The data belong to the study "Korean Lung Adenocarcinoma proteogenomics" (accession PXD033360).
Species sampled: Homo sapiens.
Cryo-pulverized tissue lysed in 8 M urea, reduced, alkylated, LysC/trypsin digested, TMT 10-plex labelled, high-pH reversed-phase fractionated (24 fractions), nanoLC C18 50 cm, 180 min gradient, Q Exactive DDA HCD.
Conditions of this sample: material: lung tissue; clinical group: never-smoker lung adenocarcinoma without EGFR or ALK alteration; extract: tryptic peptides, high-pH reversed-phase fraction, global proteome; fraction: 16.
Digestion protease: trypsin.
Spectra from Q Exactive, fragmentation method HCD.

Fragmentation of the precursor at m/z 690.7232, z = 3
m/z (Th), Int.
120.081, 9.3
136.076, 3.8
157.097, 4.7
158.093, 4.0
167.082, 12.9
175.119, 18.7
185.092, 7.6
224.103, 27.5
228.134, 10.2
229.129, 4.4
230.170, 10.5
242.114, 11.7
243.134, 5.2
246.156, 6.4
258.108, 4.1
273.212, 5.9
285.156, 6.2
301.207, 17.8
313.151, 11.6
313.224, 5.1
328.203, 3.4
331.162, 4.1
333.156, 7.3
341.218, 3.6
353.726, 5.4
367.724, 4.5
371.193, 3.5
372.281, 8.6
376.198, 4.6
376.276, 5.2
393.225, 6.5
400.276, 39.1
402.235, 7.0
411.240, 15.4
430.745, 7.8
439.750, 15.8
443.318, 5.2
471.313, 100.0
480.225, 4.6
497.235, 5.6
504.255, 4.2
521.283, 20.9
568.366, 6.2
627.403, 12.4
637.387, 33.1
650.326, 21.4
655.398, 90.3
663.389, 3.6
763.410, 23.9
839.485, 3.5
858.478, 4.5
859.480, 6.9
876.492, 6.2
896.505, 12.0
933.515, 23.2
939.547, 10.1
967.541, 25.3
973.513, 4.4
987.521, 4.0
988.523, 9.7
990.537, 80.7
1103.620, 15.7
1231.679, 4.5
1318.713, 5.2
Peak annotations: [(175.12, "y1 +R"), (246.16, "y2 +A"), (393.23, "y3 +F"), (521.28, "y4 +Q"), (650.33, "y5 +E"), (763.41, "y6 +L"), (876.49, "y7 +L"), (933.52, "y8 +G"), (990.54, "y9 +G"), (1103.62, "y10 +I"), (1231.68, "y12 +GA"), (1318.71, "y13 +S"), (301.21, "b1 +[+229.1629]-A"), (400.28, "b2 +V"), (471.31, "b3 +A"), (568.37, "b4 +P"), (655.40, "b5 +S"), (839.49, "b7 +PS"), (896.51, "b8 +G"), (967.54, "b9 +A"), (158.09, "y1-NH3"), (229.13, "y2-NH3"), (376.20, "y3-NH3"), (504.26, "y4-NH3"), (858.48, "y7-H2O"), (973.51, "y9-NH3"), (637.39, "b5-H2O"), (273.21, "a1"), (372.28, "a2"), (443.32, "a3"), (627.40, "a5"), (939.55, "a9"), (157.10, "int(PS-CO)"), (167.08, "int(PS-H2O)"), (185.09, "int(PS)"), (224.10, "int(PSG-H2O)"), (228.13, "int(IGG)"), (242.11, "int(PSG)"), (243.13, "int(LE)"), (258.11, "int(EQ)"), (313.15, "int(PSGA)"), (341.22, "int(IGGL)"), (371.19, "int(LEQ)"), (497.24, "int(PSPSGA)"), (120.08, "imm(F)"), (230.17, "whole tag")]
Candidate: [+229.1629]-AVAPSPSGAIGGLLEQFAR
How sure: confident, 99%
Modifications: a TMT 6/10/11-plex tag on the N-terminus; Formula: C90[13C]4H153N24[15N]O27; Precursor mass error: +0.3 ppm; Protein: Phosphatidylinositol-3,5-bisphosphate 3-phosphatase MTMR14 (MTMR14, Q8NCE2); Location: 620-638; Precursor neutral mass: 2069.148 Da